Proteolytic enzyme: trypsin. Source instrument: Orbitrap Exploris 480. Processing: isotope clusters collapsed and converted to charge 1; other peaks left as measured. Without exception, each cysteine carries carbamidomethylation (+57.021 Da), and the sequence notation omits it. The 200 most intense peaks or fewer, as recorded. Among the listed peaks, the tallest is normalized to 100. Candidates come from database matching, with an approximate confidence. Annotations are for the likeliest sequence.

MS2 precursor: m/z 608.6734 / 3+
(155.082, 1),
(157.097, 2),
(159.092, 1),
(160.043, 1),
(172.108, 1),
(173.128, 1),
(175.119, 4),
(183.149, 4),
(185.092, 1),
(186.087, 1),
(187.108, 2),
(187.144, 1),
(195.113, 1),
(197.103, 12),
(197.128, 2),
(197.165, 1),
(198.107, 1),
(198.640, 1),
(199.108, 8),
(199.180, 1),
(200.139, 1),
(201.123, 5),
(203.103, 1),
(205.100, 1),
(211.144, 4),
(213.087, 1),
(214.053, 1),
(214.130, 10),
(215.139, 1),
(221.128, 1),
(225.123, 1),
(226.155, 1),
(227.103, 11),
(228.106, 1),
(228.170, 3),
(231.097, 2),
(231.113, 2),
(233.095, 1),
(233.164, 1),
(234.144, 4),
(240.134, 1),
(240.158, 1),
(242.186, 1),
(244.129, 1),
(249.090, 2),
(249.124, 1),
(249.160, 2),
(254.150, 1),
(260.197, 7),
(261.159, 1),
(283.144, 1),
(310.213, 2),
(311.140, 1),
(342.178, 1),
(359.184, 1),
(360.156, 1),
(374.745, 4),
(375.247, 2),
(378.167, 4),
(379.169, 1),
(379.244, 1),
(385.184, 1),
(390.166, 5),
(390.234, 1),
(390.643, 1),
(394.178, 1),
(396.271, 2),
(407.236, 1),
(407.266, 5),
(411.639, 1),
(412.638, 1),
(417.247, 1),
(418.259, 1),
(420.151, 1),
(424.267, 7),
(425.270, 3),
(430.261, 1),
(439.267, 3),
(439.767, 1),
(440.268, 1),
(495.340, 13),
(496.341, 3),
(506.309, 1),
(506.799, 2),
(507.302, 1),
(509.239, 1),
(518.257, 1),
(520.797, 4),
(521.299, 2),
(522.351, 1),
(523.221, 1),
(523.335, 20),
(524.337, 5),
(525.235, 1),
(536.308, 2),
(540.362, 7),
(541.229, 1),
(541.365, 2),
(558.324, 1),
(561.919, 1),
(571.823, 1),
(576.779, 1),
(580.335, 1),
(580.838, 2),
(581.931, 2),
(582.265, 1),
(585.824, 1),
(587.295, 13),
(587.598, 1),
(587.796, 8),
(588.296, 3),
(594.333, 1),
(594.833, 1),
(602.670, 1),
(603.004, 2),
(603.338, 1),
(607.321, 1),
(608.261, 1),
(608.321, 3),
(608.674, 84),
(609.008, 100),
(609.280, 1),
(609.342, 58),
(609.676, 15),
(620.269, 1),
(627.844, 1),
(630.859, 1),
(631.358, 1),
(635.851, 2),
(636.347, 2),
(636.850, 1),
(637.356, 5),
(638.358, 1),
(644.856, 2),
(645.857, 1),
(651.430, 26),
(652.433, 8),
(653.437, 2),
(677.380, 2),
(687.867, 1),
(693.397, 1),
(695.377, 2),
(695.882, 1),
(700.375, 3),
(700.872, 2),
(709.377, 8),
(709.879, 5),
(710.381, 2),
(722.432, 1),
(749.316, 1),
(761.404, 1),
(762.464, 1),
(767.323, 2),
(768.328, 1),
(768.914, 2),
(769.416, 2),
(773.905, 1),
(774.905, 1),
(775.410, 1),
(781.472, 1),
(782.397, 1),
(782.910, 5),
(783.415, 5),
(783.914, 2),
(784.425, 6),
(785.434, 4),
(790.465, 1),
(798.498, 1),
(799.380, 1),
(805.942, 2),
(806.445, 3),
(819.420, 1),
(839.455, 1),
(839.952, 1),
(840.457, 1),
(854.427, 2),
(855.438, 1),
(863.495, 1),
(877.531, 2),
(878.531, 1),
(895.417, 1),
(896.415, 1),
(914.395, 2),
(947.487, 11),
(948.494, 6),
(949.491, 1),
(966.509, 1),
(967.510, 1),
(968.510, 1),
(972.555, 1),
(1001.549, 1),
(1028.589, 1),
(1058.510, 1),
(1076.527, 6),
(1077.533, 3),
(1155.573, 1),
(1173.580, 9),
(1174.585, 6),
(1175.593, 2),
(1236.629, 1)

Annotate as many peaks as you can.
m/z 260.197: y2
m/z 407.266: y3
m/z 536.308: y4
m/z 637.356: y5
m/z 784.425: y6
m/z 947.487: y7
m/z 1076.527: y8
m/z 1173.580: y9
m/z 587.295: y9^2
m/z 805.942: y13^2
m/z 214.130: b2
m/z 424.267: b4
m/z 523.335: b5
m/z 651.430: b6
m/z 374.745: b7^2
m/z 877.531: b8
m/z 439.267: b8^2
m/z 520.797: b9^2
m/z 594.333: b10^2
m/z 644.856: b11^2
m/z 709.377: b12^2
m/z 782.910: b13^2
m/z 839.455: b14^2
m/z 242.186: y2-H2O
m/z 390.234: y3-NH3
m/z 1058.510: y8-H2O
m/z 1155.573: y9-H2O
m/z 197.103: b2-NH3
m/z 407.236: b4-NH3
m/z 506.309: b5-NH3
m/z 430.261: b8-H2O^2
m/z 585.824: b10-NH3^2
m/z 635.851: b11-H2O^2
m/z 700.375: b12-H2O^2
m/z 773.905: b13-H2O^2
m/z 396.271: a4
m/z 495.340: a5
m/z 602.670: precursor-H2O^3
m/z 603.004: precursor-NH3^3
m/z 608.674: precursor^3
m/z 183.149: int PI-CO
m/z 199.108: int PE-CO
m/z 203.103: int TE-CO
m/z 211.144: int PI
m/z 213.087: int TE-H2O
m/z 221.128: int FT-CO
m/z 226.155: int KP
m/z 227.103: int PE
m/z 228.170: int VK
m/z 231.097: int TE
m/z 231.113: int FT-H2O
m/z 233.164: int FL-CO
m/z 249.124: int FT
m/z 261.159: int FL
m/z 283.144: int YF-CO
m/z 310.213: int PIV
m/z 311.140: int YF
m/z 360.156: int FTE-H2O
m/z 378.167: int FTE
m/z 390.166: int PEY
m/z 518.257: int KPEY
m/z 525.235: int FTEF
m/z 541.229: int EYFT
m/z 767.323: int PEYFTE
m/z 198.107: b2-NH3 13C
m/z 228.106: int PE 13C
m/z 375.247: b7^2 13C
m/z 379.169: int FTE 13C
m/z 425.270: b4 13C
m/z 439.767: b8^2 13C
m/z 440.268: b8^2 13C2
m/z 496.341: a5 13C
m/z 521.299: b9^2 13C
m/z 524.337: b5 13C
m/z 587.796: y9^2 13C
m/z 588.296: y9^2 13C2
m/z 594.833: b10^2 13C
m/z 603.338: precursor-NH3^3 13C
m/z 609.008: precursor^3 13C
m/z 609.342: precursor^3 13C2
m/z 609.676: precursor^3 13C3
m/z 636.347: b11-H2O^2 13C
m/z 636.850: b11-H2O^2 13C2
m/z 638.358: y5 13C
m/z 652.433: b6 13C
m/z 653.437: b6 13C2
m/z 700.872: b12-H2O^2 13C
m/z 709.879: b12^2 13C
m/z 710.381: b12^2 13C2
m/z 768.328: int PEYFTE 13C
m/z 783.415: b13^2 13C
m/z 783.914: b13^2 13C2
m/z 785.434: y6 13C
m/z 806.445: y13^2 13C
m/z 839.952: b14^2 13C
m/z 840.457: b14^2 13C2
m/z 878.531: b8 13C
m/z 948.494: y7 13C
m/z 949.491: y7 13C2
m/z 1077.533: y8 13C
m/z 1174.585: y9 13C
m/z 1175.593: y9 13C2

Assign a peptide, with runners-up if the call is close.
GRPIVKPEYFTEFLK
How sure: secure, 99%

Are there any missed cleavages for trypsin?
None were missed.

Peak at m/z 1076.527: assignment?
The peak at m/z 1076.527 is the ion y8, which here means the last 8 residues (EYFTEFLK), charge 1+.

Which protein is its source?
Nibrin (NBN, O60934), residues 168 to 182.

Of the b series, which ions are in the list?
b2, b4, b5, b6, b7, b8, b9, b10, b11, b12, b13 and b14.